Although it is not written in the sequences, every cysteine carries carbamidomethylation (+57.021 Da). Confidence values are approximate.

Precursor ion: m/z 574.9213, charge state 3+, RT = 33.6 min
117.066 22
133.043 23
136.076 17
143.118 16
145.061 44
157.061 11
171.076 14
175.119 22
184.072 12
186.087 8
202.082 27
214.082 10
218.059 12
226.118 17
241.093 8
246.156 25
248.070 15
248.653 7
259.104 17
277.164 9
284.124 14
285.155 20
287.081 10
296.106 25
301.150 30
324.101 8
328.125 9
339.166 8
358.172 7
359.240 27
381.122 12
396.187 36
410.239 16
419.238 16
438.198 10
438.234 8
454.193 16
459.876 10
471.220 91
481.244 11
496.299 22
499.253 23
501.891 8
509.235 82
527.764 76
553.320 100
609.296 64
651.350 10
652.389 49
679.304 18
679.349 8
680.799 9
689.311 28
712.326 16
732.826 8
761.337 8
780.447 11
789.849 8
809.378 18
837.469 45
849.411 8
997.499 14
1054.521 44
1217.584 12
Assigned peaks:
553.320,y5
527.764,y10++
609.296,y11++
652.389,y6
837.469,y8
1054.521,y10
145.061,b2
689.311,y12++
202.082,b3
359.240,y3
246.156,y2
296.106,CY-CO internal
499.253,y9++
133.043,C(cam) immonium
175.119,y1
117.066,a2
496.299,y4
285.155,GQV internal
259.104,b4
136.076,Y immonium
419.238,y8++
248.070,SC internal
997.499,y9
184.072,b3-H2O
1217.584,y11
381.122,CYG internal
218.059,GC internal
780.447,y7
277.164,y5++
328.125,b5-H2O
680.799,y12-NH3++
324.101,CY internal
732.826,y13++
241.093,b4-H2O
761.337,y14++
186.087,GQ internal
789.849,y15++
248.653,y4++
Candidates, best first:
1) SGGGSCYGCGQVGHLAR, high, 99%
Molecular formula: C68H107N25O24S2
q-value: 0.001
From protein: Zinc knuckle domain protein (A0A0F7SHP6)
Neutral mass: 1721.742 Da
Termini: one end was not made by the enzyme

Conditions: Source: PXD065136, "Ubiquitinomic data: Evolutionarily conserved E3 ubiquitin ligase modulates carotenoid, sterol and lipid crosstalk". Origin (species): Phaffia rhodozyma. Sample details: strain: CBS 6938; material: cells; time: 12 h culture; extract: K-ε-GG ubiquitin remnant peptide enrichment. Proteins were proteolysed with trypsin. For these measurements the instrument was Q Exactive HF-X and fragmentation was done by HCD.